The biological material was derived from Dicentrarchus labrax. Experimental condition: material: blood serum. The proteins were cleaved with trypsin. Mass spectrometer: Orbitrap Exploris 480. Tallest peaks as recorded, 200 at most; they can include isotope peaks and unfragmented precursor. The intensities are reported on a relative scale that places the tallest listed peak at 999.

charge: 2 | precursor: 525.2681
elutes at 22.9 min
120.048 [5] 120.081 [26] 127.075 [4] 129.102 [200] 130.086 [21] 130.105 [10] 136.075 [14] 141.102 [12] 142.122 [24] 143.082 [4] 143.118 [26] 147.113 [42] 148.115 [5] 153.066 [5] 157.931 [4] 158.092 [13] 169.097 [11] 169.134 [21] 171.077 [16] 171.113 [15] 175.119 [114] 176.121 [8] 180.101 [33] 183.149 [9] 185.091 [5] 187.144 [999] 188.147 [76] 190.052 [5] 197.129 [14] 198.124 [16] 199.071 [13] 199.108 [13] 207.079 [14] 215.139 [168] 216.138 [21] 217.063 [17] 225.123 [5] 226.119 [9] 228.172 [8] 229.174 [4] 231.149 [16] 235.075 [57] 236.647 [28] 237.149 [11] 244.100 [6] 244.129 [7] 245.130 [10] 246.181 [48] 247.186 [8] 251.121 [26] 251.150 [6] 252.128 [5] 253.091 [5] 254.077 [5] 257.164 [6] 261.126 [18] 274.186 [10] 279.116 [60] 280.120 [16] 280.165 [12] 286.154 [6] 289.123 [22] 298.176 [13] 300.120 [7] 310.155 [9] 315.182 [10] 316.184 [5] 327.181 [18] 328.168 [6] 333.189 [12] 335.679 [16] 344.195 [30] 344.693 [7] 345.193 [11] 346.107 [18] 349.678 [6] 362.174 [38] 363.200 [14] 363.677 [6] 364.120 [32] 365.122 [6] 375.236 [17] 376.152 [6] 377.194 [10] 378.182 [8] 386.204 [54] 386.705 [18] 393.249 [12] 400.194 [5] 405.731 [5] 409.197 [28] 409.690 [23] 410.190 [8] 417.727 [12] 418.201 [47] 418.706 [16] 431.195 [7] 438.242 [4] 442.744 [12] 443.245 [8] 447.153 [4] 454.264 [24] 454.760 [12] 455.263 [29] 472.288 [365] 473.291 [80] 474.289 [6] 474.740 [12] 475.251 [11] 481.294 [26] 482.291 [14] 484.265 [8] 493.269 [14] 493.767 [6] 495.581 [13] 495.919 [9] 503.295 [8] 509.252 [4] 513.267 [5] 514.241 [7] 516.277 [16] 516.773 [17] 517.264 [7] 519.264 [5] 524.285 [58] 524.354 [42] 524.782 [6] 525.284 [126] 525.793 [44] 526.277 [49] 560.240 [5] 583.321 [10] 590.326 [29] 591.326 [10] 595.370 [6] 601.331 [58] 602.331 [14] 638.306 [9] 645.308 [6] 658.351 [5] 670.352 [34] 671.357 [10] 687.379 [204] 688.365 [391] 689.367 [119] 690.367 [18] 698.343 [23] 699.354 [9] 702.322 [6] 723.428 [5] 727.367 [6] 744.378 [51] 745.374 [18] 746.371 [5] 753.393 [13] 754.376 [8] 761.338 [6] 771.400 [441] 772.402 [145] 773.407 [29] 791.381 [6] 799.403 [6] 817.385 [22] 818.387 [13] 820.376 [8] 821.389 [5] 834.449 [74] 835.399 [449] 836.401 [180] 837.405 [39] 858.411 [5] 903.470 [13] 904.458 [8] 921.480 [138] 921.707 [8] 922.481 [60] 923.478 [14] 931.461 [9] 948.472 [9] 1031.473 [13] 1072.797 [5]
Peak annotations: 175.119 = y1, 274.186 = y2, 375.236 = y3, 472.288 = y4, 236.647 = y4²⁺, 601.331 = y5, 688.365 = y6, 835.399 = y7, 418.201 = y7²⁺, 948.472 = y8, 474.740 = y8²⁺, 215.139 = b2, 362.174 = b3, 158.092 = y1-NH3, 257.164 = y2-NH3, 455.263 = y4-NH3, 583.321 = y5-H2O, 670.352 = y6-H2O, 335.679 = y6-H2O²⁺, 771.400 = y7-CH4SO, 817.385 = y7-H2O, 386.204 = y7-CH4SO²⁺, 409.197 = y7-H2O²⁺, 409.690 = y7-NH3²⁺, 931.461 = y8-NH3, 442.744 = y8-CH4SO²⁺, 197.129 = b2-H2O, 298.176 = b3-CH4SO, 431.195 = b4-H2O, 560.240 = b5-H2O, 187.144 = a2, 493.269 = parent-CH4SO²⁺, 171.113 = internal PT-CO, 199.108 = internal PT, 207.079 = internal M(+15.99)S-CO, 217.063 = internal M(+15.99)S-H2O, 235.075 = internal M(+15.99)S, 261.126 = internal IM(+15.99), 346.107 = internal M(+15.99)SE-H2O, 364.120 = internal M(+15.99)SE, 176.121 = y1 isotope, 188.147 = a2 isotope, 237.149 = y4²⁺ isotope, 365.122 = internal M(+15.99)SE isotope, 386.705 = y7-CH4SO²⁺ isotope, 410.190 = y7-NH3²⁺ isotope, 418.706 = y7²⁺ isotope, 443.245 = y8-CH4SO²⁺ isotope, 473.291 = y4 isotope, 493.767 = parent-CH4SO²⁺ isotope, 602.331 = y5 isotope, 671.357 = y6-H2O isotope, 689.367 = y6 isotope, 690.367 = y6 2nd isotope, 772.402 = y7-CH4SO isotope, 773.407 = y7-CH4SO 2nd isotope, 818.387 = y7-H2O isotope, 836.401 = y7 isotope, 837.405 = y7 2nd isotope
Sequences that fit:
1) TIM(+15.99)SEPTVR, confident, 99%
Modifications: oxidation on M3
Share of listed intensity explained: 65%
Backbone bonds with an ion: 8 of 8
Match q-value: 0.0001
From protein: Alpha-2-macroglobulin (LOC127362163, A0A8P4KEH9)
Location: 719-727
Species: Dicentrarchus labrax
Precursor neutral mass: 1048.522 Da
Order not shown by the fragments: none